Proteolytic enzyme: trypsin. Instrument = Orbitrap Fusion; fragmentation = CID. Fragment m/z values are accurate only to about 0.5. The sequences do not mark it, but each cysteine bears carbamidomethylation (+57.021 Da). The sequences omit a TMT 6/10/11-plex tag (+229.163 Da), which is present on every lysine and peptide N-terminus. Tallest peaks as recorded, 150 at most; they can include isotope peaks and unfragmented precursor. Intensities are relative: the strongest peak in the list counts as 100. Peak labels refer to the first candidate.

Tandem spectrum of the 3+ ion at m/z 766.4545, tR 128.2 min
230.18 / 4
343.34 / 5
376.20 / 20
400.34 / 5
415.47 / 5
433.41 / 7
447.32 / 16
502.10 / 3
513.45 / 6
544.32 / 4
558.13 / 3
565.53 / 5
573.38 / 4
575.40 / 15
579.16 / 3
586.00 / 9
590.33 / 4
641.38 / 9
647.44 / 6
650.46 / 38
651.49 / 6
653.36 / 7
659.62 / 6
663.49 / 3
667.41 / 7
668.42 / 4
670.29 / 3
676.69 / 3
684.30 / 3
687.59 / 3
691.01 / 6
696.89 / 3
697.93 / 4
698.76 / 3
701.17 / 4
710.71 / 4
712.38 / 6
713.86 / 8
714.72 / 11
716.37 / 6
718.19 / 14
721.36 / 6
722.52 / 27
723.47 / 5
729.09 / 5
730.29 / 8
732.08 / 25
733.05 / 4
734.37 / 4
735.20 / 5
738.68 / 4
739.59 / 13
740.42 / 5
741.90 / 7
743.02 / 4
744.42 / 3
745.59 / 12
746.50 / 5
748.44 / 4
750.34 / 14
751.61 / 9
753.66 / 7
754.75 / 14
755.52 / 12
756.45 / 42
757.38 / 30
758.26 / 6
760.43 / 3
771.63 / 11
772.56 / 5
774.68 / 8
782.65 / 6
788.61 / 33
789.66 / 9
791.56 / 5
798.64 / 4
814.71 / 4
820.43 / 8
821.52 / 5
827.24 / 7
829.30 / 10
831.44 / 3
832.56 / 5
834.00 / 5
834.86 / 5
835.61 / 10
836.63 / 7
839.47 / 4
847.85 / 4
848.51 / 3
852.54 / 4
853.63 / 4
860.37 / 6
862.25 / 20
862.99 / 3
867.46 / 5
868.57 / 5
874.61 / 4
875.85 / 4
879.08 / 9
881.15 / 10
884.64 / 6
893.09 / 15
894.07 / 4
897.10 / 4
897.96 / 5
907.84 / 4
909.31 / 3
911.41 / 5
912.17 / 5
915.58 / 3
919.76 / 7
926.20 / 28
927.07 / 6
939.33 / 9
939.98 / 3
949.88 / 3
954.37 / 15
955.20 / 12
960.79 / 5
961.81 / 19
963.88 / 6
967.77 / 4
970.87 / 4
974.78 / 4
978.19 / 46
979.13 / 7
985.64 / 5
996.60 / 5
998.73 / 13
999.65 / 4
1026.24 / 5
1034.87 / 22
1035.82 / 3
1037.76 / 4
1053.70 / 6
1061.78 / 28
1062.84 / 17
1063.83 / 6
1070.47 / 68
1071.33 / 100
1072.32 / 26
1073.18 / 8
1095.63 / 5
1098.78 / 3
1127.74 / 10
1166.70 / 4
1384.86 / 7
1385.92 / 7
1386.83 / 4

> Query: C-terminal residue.
Lysine, symbol K.

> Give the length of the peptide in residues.
14 residues.

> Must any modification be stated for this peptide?
No.

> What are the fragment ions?
* 376.20 = y1 +K
* 447.32 = y2 +A
* 575.40 = y3 +Q
* 722.52 = y4 +F
* 835.61 = y5 +L
* 998.73 = y6 +Y
* 1127.74 = y7 +E
* 771.63 = y9^2 +GK
* 829.30 = y10^2 +D
* 893.09 = y11^2 +Q
* 978.19 = y13^2 +GL
* 343.34 = b1 +L
* 400.34 = b2 +G
* 513.45 = b3 +L
* 641.38 = b4 +Q
* 756.45 = b5 +D
* 586.00 = b7^2 +GK
* 650.46 = b8^2 +E
* 732.08 = b9^2 +Y
* 788.61 = b10^2 +L
* 862.25 = b11^2 +F
* 926.20 = b12^2 +Q
* 961.81 = b13^2 +A
* 820.43 = y10-17^2 or y10-18^2
* 723.47 = y4 iso1
* 836.63 = y5 iso1
* 999.65 = y6 iso1

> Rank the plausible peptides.
* LGLQDGKEYLFQAK - 99%